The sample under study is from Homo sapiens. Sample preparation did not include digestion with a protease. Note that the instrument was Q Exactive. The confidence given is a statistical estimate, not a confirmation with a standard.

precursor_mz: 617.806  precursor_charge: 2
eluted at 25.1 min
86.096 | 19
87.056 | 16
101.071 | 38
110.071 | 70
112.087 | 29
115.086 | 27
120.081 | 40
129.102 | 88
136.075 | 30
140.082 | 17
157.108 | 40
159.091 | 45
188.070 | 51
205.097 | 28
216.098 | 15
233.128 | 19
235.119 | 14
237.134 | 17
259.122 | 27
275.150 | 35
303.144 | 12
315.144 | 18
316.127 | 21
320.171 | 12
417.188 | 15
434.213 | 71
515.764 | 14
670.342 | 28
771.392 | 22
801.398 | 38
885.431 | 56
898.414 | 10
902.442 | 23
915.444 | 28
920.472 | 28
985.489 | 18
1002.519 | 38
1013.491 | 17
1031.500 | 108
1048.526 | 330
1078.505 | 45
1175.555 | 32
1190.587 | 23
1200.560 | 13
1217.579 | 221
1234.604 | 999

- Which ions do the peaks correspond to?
  prec = 1234.604; b3 = 434.213; b7-NH3 = 885.431; Imm-W = 159.091; y8 = 1078.505; y6 = 801.398; Imm-Q = 101.071; Imm-Y = 136.075; Imm-R-NH3 = 112.087; y7 = 915.444; b5-NH3 = 670.342; y1 = 205.097; b6-NH3 = 771.392; y2-NH3 = 316.127; y2-H2O = 315.144; b8-NH3 = 1013.491; Imm-N = 87.056; b3-NH3 = 417.188; b8++ = 515.764; b2 = 320.171; b2-NH3 = 303.144; y7-NH3 = 898.414

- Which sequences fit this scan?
  RYNPRTNQW - 0.99

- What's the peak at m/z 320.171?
  Ion: b2. m/z: 320.171. Corresponds to the first 2 residues (RY), charge 1+.